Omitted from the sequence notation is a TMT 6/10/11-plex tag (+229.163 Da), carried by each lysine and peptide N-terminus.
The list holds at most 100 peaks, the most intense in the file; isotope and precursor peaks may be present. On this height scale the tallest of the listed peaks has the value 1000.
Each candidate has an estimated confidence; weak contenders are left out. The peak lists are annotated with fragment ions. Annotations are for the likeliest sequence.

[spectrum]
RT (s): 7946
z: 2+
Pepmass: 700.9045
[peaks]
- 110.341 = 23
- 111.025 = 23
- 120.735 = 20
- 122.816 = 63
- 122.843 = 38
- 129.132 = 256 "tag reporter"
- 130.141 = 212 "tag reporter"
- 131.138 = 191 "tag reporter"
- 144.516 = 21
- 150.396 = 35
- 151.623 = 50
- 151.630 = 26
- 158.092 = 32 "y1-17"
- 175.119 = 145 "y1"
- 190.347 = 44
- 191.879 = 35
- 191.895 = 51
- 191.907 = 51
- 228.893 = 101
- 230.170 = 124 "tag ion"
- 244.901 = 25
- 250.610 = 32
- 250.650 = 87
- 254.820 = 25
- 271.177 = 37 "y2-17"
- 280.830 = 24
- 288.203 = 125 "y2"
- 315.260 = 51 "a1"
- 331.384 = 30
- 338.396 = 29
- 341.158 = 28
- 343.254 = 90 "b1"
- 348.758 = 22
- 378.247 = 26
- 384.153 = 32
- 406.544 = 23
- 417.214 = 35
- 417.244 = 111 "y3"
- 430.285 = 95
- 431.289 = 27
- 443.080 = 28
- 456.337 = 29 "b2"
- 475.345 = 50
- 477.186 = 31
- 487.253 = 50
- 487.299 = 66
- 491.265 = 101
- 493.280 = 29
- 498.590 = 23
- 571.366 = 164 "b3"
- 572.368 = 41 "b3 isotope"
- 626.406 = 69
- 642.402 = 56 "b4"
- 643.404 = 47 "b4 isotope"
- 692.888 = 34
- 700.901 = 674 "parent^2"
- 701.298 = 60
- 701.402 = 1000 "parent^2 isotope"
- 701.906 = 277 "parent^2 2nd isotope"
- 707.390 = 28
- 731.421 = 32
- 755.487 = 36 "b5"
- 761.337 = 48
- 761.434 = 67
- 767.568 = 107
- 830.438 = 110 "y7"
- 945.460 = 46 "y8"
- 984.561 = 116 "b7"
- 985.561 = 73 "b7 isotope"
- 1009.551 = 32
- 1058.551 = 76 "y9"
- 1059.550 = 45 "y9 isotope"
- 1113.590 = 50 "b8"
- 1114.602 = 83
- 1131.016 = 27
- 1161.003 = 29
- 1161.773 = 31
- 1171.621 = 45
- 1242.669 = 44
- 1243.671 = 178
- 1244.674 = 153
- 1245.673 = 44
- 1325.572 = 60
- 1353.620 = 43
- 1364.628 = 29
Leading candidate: LLDAINDELR
P(correct): 0.99
Alternatives: none close
PTMs: only the fixed ones
Chemical formula: C58[13C]4H106N15[15N]O20
Precursor mass error: +5.0 ppm
Bonds covered: 8 of 9
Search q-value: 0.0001
Observed mass: 1399.794 Da

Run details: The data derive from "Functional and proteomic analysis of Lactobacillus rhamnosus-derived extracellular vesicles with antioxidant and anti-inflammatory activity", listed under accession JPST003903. Derived from Lacticaseibacillus rhamnosus. Recorded for this sample: strain: BS-Pro-8 (KCTC 15876BP); material: bacterial vesicles (extracellular vesicles and cell-derived vesicles, pooled); method: TMT 6-plex, nano-LC C18, Orbitrap Exploris 480; tmt channels: extracellular vesicles and cell-derived vesicles. The digestion used trypsin. The fragmentation method was HCD.